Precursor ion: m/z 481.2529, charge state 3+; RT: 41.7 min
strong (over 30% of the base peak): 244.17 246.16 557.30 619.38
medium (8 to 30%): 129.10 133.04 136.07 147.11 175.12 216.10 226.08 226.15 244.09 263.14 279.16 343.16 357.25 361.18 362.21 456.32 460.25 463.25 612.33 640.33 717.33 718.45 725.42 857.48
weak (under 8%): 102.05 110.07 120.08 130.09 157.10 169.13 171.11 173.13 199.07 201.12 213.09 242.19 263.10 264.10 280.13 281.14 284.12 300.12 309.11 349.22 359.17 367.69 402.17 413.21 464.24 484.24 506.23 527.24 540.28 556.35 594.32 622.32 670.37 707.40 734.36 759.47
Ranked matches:
#1 LKAPDSLC[Carbamidomethyl]PVDAR [high]
Chemical formula: C61H104N18O20S
Calculated monoisotopic mass: 1440.7395 Da
Error: -1.8 ppm
Matched intensity: 43%
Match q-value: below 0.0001
Source protein: Prenylcysteine oxidase (TGME49_236010, S8ETF6)
Residues whose order the peaks leave open: L1-K2, A3-S6
Fragment matches: y1 +R at 175.12 | y2 +A at 246.16 | y3 +D at 361.18 | y4 +V at 460.25 | y5 +P at 557.30 | y5^2 at 279.16 | y6 +C[Carbamidomethyl] at 717.33 | y6^2 at 359.17 | b2 +LK at 242.19 | b6 at 612.33 | b7 +L at 725.42 | y5-NH3 at 540.28 | b6-H2O at 594.32 | b7-H2O at 707.40 | APD internal at 284.12 | PDS internal at 300.12 | PDSL internal at 413.21 | immonium C(cam) at 133.04

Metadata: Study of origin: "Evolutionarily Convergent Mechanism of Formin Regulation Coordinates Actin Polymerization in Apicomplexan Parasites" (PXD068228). Sample from Toxoplasma gondii ME49. Proteolytic enzyme: trypsin. The instrument was Orbitrap Eclipse.